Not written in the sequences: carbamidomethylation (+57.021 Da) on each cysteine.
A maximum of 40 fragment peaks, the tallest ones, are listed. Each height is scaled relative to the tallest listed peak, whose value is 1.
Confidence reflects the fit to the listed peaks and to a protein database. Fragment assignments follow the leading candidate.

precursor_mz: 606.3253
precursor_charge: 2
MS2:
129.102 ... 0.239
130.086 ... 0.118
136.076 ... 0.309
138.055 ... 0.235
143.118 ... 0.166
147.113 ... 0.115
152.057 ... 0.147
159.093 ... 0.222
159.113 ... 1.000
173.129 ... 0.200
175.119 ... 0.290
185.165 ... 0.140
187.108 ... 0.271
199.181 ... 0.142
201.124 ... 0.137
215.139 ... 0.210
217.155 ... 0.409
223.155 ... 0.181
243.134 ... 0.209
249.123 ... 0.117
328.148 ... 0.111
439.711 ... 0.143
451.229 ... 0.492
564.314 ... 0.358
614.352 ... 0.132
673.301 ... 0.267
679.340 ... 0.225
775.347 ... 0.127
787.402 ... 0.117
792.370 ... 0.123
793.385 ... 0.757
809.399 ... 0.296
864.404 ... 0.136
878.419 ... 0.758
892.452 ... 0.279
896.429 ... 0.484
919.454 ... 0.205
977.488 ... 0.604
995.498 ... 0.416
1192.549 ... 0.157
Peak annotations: {"y2": 217.155, "b7": 809.399, "b8": 896.429, "b9": 995.498, "b8-H2O": 878.419, "b8-H2O++": 439.711, "b9-H2O": 977.488, "a2": 199.181}
Best candidate: LLHDCGLSVVV - 80%

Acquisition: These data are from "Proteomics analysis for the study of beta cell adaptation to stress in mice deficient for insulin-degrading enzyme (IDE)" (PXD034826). This sample is of Mus musculus origin. The sample: strain: NOD; material: pancreatic islets. Protease for the digest: trypsin. Acquired on timsTOF. Processing: isotope clusters collapsed and converted to charge 1; other peaks left as measured.